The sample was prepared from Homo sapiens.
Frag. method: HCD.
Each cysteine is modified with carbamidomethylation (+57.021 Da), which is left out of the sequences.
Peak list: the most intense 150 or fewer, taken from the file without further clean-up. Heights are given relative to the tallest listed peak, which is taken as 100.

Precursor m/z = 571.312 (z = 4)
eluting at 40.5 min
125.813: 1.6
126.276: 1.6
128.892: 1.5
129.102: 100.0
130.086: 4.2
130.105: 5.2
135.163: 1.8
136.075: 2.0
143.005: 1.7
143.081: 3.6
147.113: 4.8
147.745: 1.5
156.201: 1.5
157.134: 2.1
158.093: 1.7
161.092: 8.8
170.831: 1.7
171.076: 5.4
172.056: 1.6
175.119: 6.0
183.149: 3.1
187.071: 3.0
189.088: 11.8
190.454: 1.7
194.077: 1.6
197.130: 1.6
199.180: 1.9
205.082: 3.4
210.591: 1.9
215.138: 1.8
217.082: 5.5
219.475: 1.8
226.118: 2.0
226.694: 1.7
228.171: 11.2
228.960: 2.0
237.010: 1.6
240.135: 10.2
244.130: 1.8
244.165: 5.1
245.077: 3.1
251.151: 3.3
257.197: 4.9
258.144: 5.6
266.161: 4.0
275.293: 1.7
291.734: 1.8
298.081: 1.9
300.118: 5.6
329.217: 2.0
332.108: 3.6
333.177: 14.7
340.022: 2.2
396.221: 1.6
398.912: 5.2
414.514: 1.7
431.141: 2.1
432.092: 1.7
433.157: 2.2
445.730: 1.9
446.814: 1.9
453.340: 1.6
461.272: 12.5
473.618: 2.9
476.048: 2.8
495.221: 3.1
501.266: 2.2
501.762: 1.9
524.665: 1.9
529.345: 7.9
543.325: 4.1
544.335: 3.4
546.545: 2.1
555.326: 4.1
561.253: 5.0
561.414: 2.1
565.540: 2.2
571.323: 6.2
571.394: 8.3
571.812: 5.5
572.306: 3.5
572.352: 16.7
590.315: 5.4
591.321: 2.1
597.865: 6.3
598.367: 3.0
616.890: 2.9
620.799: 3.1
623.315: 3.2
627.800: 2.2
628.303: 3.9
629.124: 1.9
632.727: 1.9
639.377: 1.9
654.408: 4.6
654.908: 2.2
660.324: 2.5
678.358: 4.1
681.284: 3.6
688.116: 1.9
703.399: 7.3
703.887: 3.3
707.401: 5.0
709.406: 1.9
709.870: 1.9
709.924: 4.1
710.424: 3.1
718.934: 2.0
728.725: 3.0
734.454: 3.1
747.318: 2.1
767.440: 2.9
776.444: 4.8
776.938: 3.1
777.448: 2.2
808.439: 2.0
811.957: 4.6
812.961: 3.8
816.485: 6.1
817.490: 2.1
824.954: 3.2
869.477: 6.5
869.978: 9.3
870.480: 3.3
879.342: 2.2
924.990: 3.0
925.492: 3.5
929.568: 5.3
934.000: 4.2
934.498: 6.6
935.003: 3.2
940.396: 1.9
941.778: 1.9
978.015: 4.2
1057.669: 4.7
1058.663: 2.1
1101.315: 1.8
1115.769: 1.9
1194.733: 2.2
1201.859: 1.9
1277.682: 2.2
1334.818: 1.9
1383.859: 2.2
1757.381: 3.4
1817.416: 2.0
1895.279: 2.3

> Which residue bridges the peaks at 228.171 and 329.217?
Taking the difference yields 101.046, in agreement with threonine (T), residue mass 101.048.

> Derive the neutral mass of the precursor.
Neutral mass: 2281.219 Da; formula: (m/z − 1.00728) × 4.

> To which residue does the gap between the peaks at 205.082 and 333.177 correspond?
The distance between the peaks is 128.095, which fits the residue mass of lysine (K), 128.095.

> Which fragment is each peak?
y2-H2O 187.07, y2 205.08, b2 228.17, b3 329.22, internal SED 332.11, y3 333.18, y10+++ 398.91, internal EDAD 431.14, internal TSED 433.16, y4 461.27, internal DELH 495.22, internal EKKD 501.27, y19++++ 546.55, y5 590.32, y5 13C 591.32, y10++ 597.87, y10++ 13C 598.37, y11++ 654.41, y11++ 13C 654.91, b6 660.32, y6 703.40, y12-H2O++ 709.92, y12-H2O++ 13C 710.42, y12++ 718.93, y13-H2O++ 767.44, y13++ 776.44, y13++ 13C 776.94, y14++ 811.96, y7 816.49, y7 13C 817.49, y15++ 869.48, y15++ 13C 869.98, y15++ 13C2 870.48, y16-H2O++ 924.99, y16-H2O++ 13C 925.49, y8 929.57, y16++ 934.00, y16++ 13C 934.50, y16++ 13C2 935.00, y9 1057.67, y9 13C 1058.66, y10 1194.73

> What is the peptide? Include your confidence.
VKTSEDADELHKILLEKKDA
P(correct): 99%